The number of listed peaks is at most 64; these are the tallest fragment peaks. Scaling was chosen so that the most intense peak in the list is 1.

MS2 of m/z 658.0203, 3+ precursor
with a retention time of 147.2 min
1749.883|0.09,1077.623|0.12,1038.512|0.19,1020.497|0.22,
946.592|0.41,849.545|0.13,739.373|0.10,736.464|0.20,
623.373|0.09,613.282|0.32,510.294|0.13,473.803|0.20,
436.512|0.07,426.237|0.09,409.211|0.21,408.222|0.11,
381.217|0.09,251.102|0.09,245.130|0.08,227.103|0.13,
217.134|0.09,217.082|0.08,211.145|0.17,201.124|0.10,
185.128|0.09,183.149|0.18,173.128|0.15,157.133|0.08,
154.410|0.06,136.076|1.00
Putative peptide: ISSYSEEVMPLLLSYLK (confidence 0.90)
Modifications: none; Elemental formula: C91H146N18O28S; Calculated monoisotopic mass: 1971.0275 Da; Cleavages seen: 7 of 16; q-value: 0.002; Protein match: Importin-4 (Ipo4, Q8VI75); Position in protein: 429-445; Peptide ends: one end was not made by the enzyme; Order taken from the database: I1-S2, S3-V8, S14-K17
Interpreted peaks: 510.29 (y4) | 623.37 (y5) | 736.46 (y6) | 849.55 (y7) | 946.59 (y8) | 473.80 (y8^2) | 1077.62 (y9) | 201.12 (b2) | 173.13 (a2) | 183.15 (int. PL-28) | 211.15 (int. PL) | 217.08 (int. SE) | 251.10 (int. SY) | 136.08 (imm. Y)

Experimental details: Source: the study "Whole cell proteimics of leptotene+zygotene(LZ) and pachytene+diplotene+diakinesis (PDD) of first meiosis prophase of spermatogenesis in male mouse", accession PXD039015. The sample analysed here came from Mus musculus. Proteins were cut into peptides with trypsin. The mass spectrometer used was Q Exactive Plus, with HCD as the fragmentation method.